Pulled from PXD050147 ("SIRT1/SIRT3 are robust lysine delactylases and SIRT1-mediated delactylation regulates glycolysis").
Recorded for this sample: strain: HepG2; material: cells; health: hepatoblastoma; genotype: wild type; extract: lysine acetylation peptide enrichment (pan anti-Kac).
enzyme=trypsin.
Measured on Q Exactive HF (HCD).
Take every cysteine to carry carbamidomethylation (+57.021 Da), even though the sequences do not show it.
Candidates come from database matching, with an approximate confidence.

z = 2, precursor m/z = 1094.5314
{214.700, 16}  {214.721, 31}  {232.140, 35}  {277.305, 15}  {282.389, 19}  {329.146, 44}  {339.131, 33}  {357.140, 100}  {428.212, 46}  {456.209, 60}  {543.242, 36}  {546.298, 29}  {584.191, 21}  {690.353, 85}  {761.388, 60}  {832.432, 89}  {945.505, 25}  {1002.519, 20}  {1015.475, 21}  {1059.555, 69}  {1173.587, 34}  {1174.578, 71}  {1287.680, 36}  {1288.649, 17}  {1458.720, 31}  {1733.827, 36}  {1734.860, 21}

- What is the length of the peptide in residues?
  Peptide length = 24 residues.

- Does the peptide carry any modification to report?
  Modified: yes (cyclisation to pyroglutamate on the N-terminus and acetylation on K22).

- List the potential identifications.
  [Gln->pyro-Glu]-QSSAVSTSGNLNGGIAAGSSGK[Acetyl]GR (confidence 0.99)

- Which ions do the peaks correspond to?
  232.140 (y(2)) | 546.298 (y(5)) | 690.353 (y(7)) | 761.388 (y(8)) | 832.432 (y(9)) | 945.505 (y(10)) | 1002.519 (y(11)) | 1059.555 (y(12)) | 1173.587 (y(13)) | 357.140 (b(4)) | 456.209 (b(5)) | 543.242 (b(6)) | 1015.475 (b(11)) | 339.131 (b(4)-18) | 329.146 (a(4)) | 428.212 (a(5))